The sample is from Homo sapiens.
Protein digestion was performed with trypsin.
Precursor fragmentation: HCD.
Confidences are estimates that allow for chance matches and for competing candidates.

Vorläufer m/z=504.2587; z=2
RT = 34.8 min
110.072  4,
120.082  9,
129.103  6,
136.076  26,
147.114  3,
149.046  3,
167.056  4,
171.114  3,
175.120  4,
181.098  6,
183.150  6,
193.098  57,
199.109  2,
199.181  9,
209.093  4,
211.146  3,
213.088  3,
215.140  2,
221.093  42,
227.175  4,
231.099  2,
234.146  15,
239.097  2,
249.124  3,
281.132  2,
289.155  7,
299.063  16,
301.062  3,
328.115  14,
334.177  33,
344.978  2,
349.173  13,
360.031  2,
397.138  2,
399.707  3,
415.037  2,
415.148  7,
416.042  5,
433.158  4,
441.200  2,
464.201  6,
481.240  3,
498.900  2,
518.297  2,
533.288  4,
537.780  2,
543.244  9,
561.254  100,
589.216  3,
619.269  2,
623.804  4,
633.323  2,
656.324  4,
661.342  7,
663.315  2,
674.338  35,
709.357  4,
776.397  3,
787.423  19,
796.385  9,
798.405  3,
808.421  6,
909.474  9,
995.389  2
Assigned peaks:
147.114,y(1)
234.146,y(2)
349.173,y(3)
464.201,y(4)
561.254,y(5)
281.132,y(5) 2+
674.338,y(6)
787.423,y(7)
221.093,b(2)
334.177,b(3)
129.103,y(1)-H2O
543.244,y(5)-H2O
656.324,y(6)-H2O
193.098,a(2)
183.150,internal-LP-CO
199.181,internal-LL-CO
211.146,internal-LP
213.088,internal-PD
227.175,internal-LL
328.115,internal-PDD
415.148,internal-PDDS
441.200,internal-LPDD
136.076,immonium Y
Potential peptides:
  GYLLPDDSK (confidence 0.99)
PTMs: none | Monoisotopic mass: 1006.4971 Da | Share of listed intensity explained: 72% | Bonds covered: 7 of 8 | Source protein: Synaptotagmin-like protein 5 (SYTL5, Q8TDW5) | Residues: 614-622 | Species: Homo sapiens